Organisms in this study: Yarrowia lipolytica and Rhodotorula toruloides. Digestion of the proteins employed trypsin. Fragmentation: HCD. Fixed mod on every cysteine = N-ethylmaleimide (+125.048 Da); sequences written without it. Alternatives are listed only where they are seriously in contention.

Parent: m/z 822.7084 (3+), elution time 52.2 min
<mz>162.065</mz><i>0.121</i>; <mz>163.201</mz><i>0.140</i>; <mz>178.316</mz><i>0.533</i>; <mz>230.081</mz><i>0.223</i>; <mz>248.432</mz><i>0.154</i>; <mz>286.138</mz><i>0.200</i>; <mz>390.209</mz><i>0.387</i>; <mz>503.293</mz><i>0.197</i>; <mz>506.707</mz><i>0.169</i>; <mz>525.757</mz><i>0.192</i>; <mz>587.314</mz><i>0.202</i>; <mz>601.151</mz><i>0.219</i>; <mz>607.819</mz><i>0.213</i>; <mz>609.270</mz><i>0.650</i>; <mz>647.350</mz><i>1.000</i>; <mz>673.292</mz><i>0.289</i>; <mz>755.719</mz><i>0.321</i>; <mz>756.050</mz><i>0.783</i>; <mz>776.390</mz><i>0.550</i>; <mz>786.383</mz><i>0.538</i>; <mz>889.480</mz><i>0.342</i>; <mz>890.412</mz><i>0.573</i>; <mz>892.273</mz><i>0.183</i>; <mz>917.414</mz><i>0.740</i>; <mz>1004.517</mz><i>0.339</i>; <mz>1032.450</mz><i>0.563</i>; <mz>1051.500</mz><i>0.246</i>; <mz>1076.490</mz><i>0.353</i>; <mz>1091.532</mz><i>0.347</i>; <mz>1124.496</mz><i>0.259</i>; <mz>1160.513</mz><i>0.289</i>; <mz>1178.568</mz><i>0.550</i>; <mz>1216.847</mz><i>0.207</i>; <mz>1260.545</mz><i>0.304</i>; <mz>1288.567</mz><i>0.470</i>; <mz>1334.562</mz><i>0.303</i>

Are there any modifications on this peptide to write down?
Nope.

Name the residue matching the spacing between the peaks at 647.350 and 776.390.
Here the gap is 129.040, a match for glutamate (E) with its residue mass of 129.043.

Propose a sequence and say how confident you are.
RANSEDLMDQGASSDLEGSIGASR (0.99)

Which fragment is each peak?
390.209 y4, 503.293 y5, 609.270 b11(2+), 647.350 y7, 673.292 b6, 776.390 y8, 786.383 b7, 889.480 y9, 917.414 b8, 1004.517 y10, 1032.450 b9, 1091.532 y11, 1160.513 b10, 1178.568 y12, 1288.567 b12

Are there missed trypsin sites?
Uncut after R1; total 1.

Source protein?
ubiquitinyl hydrolase 1 (FGENESH: predicted gene_1.391, A0A0K3C7S1, Rhodotorula toruloides), residues 40 to 63 (other genes whose proteins hold it: 2).